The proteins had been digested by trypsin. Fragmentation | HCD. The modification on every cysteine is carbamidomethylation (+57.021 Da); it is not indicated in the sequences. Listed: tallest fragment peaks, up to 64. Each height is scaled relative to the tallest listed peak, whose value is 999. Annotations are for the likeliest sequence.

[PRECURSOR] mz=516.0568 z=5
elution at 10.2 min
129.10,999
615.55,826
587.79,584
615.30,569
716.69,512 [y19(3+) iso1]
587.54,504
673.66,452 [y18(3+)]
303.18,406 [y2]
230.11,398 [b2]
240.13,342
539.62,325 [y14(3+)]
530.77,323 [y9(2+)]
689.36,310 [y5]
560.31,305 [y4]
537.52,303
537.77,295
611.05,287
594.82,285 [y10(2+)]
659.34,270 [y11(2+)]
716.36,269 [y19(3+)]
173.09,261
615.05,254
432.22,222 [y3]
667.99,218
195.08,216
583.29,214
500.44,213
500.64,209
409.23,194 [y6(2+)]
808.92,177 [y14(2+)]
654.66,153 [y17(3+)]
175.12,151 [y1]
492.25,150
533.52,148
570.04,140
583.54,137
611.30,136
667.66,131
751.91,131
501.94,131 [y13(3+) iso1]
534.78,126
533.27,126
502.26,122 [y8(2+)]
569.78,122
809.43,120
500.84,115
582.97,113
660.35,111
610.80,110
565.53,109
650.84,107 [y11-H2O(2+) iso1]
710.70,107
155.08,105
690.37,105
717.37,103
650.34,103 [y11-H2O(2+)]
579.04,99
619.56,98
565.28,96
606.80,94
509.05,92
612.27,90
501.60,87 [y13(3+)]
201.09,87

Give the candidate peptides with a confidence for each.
{"TQAEKGDTENGKEKGGEKEKEQR": "high, 99%"}

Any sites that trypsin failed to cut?
5, located after K5, K12, K14, K18 and K20.